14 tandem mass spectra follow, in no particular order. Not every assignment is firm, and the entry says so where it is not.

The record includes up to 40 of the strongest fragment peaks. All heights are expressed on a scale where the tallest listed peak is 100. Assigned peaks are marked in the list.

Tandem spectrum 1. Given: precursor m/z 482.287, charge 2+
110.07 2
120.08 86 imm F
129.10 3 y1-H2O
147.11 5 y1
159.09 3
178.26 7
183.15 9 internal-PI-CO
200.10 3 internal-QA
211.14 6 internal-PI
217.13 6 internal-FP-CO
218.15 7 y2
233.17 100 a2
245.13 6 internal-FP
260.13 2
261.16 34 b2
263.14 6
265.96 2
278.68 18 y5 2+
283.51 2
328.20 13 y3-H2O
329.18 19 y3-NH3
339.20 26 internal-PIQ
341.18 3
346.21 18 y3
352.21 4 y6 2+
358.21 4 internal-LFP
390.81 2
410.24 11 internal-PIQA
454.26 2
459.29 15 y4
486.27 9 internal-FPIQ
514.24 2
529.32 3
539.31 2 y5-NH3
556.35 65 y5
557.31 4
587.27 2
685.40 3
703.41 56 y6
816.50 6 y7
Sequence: FLFPIQAK (99%)
Modifications: none
Bond coverage: 7 of 7
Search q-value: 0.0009
Source protein: Nucleolar RNA helicase 2 (Ddx21, Q9JIK5)
Residues: 280-287
Protein's organism: Mus musculus
Observed mass: 962.559 Da
Peptide ends: one end was not made by the enzyme

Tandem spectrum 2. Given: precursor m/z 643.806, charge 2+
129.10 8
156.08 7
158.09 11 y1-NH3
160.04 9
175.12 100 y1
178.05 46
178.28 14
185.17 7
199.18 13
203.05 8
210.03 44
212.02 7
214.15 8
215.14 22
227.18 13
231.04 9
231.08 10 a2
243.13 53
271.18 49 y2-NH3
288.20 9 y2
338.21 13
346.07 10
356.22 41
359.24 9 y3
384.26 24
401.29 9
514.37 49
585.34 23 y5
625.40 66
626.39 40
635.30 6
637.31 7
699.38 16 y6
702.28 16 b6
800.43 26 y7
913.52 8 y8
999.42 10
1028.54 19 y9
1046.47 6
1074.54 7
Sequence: M[+15.9949]E[-18.0106]DLTNPEAIR (85%)
Modifications: oxidation on M1 and dehydration on E2
Bond coverage: 8 of 10
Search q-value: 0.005
Source protein: MKIAA0187 protein (Bms1, Q6ZQH0)
Residues: 264-274
Protein's organism: Mus musculus
Observed mass: 1285.597 Da

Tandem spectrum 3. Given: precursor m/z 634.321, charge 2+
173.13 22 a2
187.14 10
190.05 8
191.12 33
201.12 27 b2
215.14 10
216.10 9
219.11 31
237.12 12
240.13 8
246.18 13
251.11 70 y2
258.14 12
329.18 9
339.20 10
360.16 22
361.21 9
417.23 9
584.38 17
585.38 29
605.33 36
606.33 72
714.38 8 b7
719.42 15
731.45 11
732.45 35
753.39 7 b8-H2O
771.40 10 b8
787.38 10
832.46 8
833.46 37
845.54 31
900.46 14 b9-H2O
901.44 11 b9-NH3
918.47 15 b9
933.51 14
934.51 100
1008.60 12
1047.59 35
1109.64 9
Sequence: SLINSQAGFVTM (90%)
Modifications: none
Bond coverage: 5 of 11
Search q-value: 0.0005
Source protein: Nucleolar RNA helicase 2 (Ddx21, Q9JIK5)
Residues: 700-711
Protein's organism: Mus musculus
Observed mass: 1266.627 Da
Peptide ends: one end was not made by the enzyme

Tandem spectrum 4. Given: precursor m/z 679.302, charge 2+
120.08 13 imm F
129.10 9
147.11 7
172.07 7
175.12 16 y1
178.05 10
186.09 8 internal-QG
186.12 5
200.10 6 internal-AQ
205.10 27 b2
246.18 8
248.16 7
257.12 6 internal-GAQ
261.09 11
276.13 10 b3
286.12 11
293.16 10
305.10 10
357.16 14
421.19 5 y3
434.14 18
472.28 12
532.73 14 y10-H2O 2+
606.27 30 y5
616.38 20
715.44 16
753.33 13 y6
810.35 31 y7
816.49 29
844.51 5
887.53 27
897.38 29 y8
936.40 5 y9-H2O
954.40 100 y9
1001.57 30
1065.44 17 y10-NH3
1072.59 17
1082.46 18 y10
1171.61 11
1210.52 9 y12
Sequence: FGAQGSGFGQMDR (99%)
Modifications: none
Bond coverage: 10 of 12
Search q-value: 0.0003
Source protein: E3 ubiquitin-protein ligase TRIM71 (Trim71, Q1PSW8)
Residues: 818-830
Protein's organism: Mus musculus
Observed mass: 1356.589 Da

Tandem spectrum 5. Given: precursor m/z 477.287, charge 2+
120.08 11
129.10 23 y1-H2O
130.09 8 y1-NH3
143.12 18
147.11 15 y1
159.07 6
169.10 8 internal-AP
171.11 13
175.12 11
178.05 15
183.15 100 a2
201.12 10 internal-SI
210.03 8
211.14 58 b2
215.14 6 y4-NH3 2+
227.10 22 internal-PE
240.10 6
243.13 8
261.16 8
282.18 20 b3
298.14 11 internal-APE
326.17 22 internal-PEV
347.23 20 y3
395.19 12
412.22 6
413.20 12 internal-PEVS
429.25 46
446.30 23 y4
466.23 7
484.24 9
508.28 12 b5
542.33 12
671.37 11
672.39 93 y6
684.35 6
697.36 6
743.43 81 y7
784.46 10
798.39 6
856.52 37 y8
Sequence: PLAPEVSIK (99%)
Modifications: none
Bond coverage: 6 of 8
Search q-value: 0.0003
Source protein: Multifunctional protein CAD (Cad, B2RQC6)
Residues: 157-165
Protein's organism: Mus musculus
Observed mass: 952.559 Da

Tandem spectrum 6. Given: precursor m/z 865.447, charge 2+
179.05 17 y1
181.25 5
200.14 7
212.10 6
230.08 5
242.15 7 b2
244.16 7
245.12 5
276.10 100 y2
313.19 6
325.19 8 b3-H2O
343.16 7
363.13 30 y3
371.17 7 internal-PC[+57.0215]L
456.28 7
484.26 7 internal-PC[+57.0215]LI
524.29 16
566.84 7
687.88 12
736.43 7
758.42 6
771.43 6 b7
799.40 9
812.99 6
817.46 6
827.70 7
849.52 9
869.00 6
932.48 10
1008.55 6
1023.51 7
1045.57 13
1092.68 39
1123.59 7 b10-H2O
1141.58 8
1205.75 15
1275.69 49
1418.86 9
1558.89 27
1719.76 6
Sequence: QITIIDSPC[+57.0215]LIISPC[+57.0215] (98%)
Modifications: carbamidomethylation on C9 and carbamidomethylation on C15
Bond coverage: 5 of 14
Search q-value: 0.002
Source protein: Guanine nucleotide-binding protein-like 3 (Gnl3, Q8CI11)
Residues: 295-309
Protein's organism: Mus musculus
Observed mass: 1728.879 Da
Peptide ends: one end was not made by the enzyme

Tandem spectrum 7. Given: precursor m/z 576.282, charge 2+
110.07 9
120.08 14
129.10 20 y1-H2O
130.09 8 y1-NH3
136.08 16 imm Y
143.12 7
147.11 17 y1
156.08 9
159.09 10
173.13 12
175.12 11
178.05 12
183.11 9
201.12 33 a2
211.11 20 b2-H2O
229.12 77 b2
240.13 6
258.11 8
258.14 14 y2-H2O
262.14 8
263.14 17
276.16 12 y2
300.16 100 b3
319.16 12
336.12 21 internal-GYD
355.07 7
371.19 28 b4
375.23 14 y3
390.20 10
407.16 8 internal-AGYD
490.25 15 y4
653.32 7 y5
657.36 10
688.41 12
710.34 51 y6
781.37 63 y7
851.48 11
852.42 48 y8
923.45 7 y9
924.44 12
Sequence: [+27.9949]-SLAAAGYDVEK (90%)
Modifications: formylation on the N-terminus
Bond coverage: 9 of 10
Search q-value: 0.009
Source protein: Histone H1.1 (H1-1, P43275)
Residues: 67-77
Protein's organism: Mus musculus
Observed mass: 1150.549 Da

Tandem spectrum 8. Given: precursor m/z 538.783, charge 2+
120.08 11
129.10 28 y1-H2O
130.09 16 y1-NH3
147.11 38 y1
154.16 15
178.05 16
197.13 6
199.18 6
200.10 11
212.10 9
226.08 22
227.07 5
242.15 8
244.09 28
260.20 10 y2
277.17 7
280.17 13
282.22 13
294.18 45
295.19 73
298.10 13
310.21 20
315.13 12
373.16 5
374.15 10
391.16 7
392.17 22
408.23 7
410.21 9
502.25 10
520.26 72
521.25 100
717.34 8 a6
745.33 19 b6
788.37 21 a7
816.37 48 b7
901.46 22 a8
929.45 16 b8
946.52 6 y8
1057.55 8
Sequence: ERDIC[+57.0215]AALK via the M+1 peak (98%)
Modifications: carbamidomethylation on C5
Bond coverage: 4 of 8
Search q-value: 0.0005
Source protein: Ribosomal RNA processing protein 1 homolog B (Rrp1b, Q91YK2)
Residues: 275-283
Protein's organism: Mus musculus
Observed mass: 1075.551 Da (M+1 peak)

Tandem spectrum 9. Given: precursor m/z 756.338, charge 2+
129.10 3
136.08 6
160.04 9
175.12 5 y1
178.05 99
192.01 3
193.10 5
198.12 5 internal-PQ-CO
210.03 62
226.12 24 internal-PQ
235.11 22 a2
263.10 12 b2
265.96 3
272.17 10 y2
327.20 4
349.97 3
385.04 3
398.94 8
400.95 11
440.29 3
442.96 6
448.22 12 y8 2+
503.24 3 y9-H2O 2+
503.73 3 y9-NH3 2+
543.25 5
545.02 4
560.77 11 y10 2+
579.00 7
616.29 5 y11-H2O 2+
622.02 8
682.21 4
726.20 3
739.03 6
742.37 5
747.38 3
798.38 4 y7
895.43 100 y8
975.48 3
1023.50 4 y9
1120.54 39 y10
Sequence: DFEPQPGNMSHPR (99%)
Modifications: none
Bond coverage: 7 of 12
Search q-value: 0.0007
Source protein: Ubiquitin carboxyl-terminal hydrolase 7 (Usp7, Q6A4J8)
Residues: 1063-1075
Protein's organism: Mus musculus
Observed mass: 1510.661 Da

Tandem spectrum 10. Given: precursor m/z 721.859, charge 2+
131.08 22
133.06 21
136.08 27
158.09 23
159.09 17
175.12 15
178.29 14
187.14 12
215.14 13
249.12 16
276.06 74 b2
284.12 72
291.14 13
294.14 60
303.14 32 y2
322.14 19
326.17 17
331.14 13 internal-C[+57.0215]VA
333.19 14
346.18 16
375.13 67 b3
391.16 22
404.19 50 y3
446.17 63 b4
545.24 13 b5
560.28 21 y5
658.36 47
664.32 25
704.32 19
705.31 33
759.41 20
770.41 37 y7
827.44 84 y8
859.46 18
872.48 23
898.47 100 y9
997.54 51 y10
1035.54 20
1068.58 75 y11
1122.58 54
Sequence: DC[+57.0215]VAVAGPLGVTHF (99%)
Modifications: carbamidomethylation on C2
Bond coverage: 9 of 13
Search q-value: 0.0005
Source protein: Suppressor of SWI4 1 homolog (Ppan, Q91YU8)
Residues: 72-85
Protein's organism: Mus musculus
Observed mass: 1441.703 Da
Peptide ends: one end was not made by the enzyme

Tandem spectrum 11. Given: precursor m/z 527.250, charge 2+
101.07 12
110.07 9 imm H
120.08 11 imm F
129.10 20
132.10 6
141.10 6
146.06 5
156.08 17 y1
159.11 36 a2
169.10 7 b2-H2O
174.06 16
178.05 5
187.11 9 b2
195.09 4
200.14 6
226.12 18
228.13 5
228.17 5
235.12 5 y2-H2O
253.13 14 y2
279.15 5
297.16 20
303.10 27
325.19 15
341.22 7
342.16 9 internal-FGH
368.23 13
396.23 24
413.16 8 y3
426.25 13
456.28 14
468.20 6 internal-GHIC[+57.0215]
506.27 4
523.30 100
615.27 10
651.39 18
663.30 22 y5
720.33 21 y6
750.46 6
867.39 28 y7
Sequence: SVFGHIC[+57.0215]PH (99%)
Modifications: carbamidomethylation on C7
Bond coverage: 6 of 8
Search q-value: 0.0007
Source protein: Myb-binding protein 1A (Mybbp1a, Q7TPV4)
Residues: 670-678
Protein's organism: Mus musculus
Observed mass: 1052.485 Da
Peptide ends: one end was not made by the enzyme

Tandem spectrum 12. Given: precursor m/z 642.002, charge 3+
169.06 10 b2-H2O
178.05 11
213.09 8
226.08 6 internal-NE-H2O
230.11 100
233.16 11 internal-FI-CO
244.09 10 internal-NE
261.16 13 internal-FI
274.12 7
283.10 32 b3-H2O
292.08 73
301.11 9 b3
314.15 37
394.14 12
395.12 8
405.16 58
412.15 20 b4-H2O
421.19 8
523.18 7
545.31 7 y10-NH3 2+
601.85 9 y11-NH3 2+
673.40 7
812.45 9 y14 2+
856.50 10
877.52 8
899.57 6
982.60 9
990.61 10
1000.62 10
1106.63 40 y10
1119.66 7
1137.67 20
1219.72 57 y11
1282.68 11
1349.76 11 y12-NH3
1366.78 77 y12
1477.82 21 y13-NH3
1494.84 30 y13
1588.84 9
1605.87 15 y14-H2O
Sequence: EGNEQFIDAANIIKHPK (90%)
Modifications: none
Bond coverage: 5 of 16
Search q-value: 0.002
Source protein: trypsin (Try10, Q792Z1)
Residues: 82-98
Protein's organism: Mus musculus
Observed mass: 1922.984 Da
Peptide ends: one end was not made by the enzyme

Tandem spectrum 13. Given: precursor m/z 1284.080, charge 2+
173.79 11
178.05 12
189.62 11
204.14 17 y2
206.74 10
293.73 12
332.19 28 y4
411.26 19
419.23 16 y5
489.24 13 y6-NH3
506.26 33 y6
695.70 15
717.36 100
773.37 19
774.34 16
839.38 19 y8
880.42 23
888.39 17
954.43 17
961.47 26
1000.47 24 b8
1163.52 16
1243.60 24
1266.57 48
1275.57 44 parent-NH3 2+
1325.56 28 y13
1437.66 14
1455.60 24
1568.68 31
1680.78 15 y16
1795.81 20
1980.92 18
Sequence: EIETYHNLLEGGQEDFE[+57.0215]SSGAGK (40%)
Observed mass: 2566.145 Da

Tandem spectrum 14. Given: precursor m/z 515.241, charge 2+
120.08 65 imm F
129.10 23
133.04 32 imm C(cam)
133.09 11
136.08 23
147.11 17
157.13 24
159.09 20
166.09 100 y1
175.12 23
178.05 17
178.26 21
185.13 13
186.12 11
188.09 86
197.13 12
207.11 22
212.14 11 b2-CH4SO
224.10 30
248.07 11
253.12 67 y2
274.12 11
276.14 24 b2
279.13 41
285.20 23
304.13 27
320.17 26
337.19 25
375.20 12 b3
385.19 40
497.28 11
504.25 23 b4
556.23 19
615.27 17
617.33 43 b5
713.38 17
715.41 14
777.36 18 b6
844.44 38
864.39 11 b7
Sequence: M[+15.9949]KVELC[+57.0215]SF (99%)
Modifications: oxidation on M1 and carbamidomethylation on C6
Bond coverage: 6 of 7
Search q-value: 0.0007
Source protein: Large ribosomal subunit protein eL24 (Rpl24, Q8BP67)
Residues: 1-8
Protein's organism: Mus musculus
Observed mass: 1028.467 Da
Peptide ends: one end was not made by the enzyme

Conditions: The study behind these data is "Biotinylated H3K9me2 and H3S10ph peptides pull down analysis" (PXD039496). This one is from Mus musculus. Protease: trypsin. For these measurements the instrument was Orbitrap Fusion Lumos. The software merged each recognised isotope cluster into one peak at charge 1.